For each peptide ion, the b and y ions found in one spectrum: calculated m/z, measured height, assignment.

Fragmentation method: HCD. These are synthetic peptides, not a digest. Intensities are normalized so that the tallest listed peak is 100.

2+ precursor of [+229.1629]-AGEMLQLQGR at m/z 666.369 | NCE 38
1157.619  26 <b9>
1031.530  41 <y9>
974.509  9 <y8>
972.539  25 <b7>
859.455  93 <b6>
845.466  31 <y7>
731.396  64 <b5>
714.426  15 <y6>
618.312  100 <b4>
601.342  17 <y5>
487.271  57 <b3>
473.283  16 <y4>
360.199  13 <y3>
358.229  8 <b2>
301.207  37 <b1>
232.140  16 <y2>
175.119  73 <y1>

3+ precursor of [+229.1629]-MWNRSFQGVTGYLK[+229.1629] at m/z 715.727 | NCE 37
1656.815  3 <b12>
1493.752  3 <b11>
1335.683  3 <b9>
1328.741  3 <y10>
1241.709  4 <y9>
1236.615  6 <b8>
1179.593  3 <b7>
1094.641  4 <y8>
1051.535  4 <b6>
966.582  14 <y7>
909.561  3 <y6>
892.986  19 <y13(2+)>
885.453  11 <b13(2+)>
828.911  20 <b12(2+)>
817.434  5 <b4>
810.492  45 <y5>
799.946  4 <y12(2+)>
747.380  23 <b11(2+)>
742.925  2 <y11(2+)>
718.869  10 <b10(2+)>
709.445  41 <y4>
668.345  16 <b9(2+)>
661.333  7 <b3>
618.811  27 <b8(2+)>
590.300  11 <b7(2+)>
547.290  8 <b2>
526.271  4 <b6(2+)>
489.360  41 <y2>
452.737  4 <b5(2+)>
409.221  10 <b4(2+)>
376.276  100 <y1>
361.211  21 <b1>

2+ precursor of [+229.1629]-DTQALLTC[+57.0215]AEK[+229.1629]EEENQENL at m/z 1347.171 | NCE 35
1948.010  2 <b13>
1935.917  5 <y14>
1822.833  9 <y13>
1818.967  3 <b12>
1721.785  6 <y12>
1689.925  3 <b11>
1561.754  9 <y11>
1490.717  5 <y10>
1361.675  11 <y9>
1332.667  12 <b10>
1281.623  32 <b18(2+)>
1224.602  42 <b17(2+)>
1203.624  9 <b9>
1160.081  32 <b16(2+)>
1132.587  8 <b8>
1096.051  37 <b15(2+)>
1060.523  1 <y16(2+)>
1039.030  32 <b14(2+)>
974.509  34 <b13(2+)>
972.556  24 <b7>
909.987  32 <b12(2+)>
871.509  63 <b6>
845.466  22 <b11(2+)>
758.425  100 <b5>
645.341  97 <b4>
574.303  56 <b3>
446.245  26 <b2>
345.197  56 <b1>
246.145  1 <y2>

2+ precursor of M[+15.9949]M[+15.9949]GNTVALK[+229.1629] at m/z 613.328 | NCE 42
931.577  10 <y7>
874.556  5 <y6>
760.513  13 <y5>
659.465  31 <y4>
560.397  100 <y3>
489.360  55 <y2>
466.142  5 <b4>
376.276  91 <y1>
352.100  5 <b3>
295.078  25 <b2>

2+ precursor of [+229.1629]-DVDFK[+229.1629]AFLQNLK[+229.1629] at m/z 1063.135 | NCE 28
1063.619  100 <b5>
1062.651  13 <y7>
891.040  3 <y11(2+)>
783.992  3 <y9(2+)>

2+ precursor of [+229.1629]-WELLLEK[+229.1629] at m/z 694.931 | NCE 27
1013.587  39 <b6>
973.613  43 <y6>
884.544  43 <b5>
844.570  49 <y5>
771.460  65 <b4>
731.486  66 <y4>
658.376  69 <b3>
618.402  77 <y3>
545.292  84 <b2>
505.318  50 <y2>
416.250  70 <b1>
376.276  100 <y1>

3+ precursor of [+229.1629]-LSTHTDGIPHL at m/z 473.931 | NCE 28
1054.573  2 <b8>
752.394  8 <y7>
668.393  3 <b4>
651.346  6 <y6>
644.846  4 <b10(2+)>
576.317  52 <b9(2+)>
539.270  100 <y10(2+)>
536.319  4 <y5>
531.334  16 <b3>
527.790  36 <b8(2+)>
471.248  27 <b7(2+)>
445.230  1 <y8(2+)>
442.737  7 <b6(2+)>
430.286  4 <b2>
385.224  10 <b5(2+)>
376.701  1 <y7(2+)>
366.214  20 <y3>
343.254  5 <b1>
334.700  12 <b4(2+)>
269.161  13 <y2>
132.102  6 <y1>

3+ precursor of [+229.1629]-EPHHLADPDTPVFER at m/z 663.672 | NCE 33
1259.627  6 <y11>
1146.543  15 <y10>
1075.505  8 <y9>
1029.531  3 <b7>
960.479  65 <y8>
863.426  4 <y7>
843.467  1 <b5>
769.894  1 <b12(2+)>
748.399  33 <y6>
730.383  6 <b4>
698.846  5 <y12(2+)>
671.833  2 <b10(2+)>
647.351  12 <y5>
630.317  3 <y11(2+)>
621.309  6 <b9(2+)>
593.324  100 <b3>
515.269  69 <b7(2+)>
480.743  3 <y8(2+)>
457.756  21 <b6(2+)>
456.266  5 <b2>
451.230  2 <y3>
422.237  37 <b5(2+)>
365.695  97 <b4(2+)>
359.213  26 <b1>
324.179  1 <y5(2+)>
297.166  5 <b3(2+)>
175.119  11 <y1>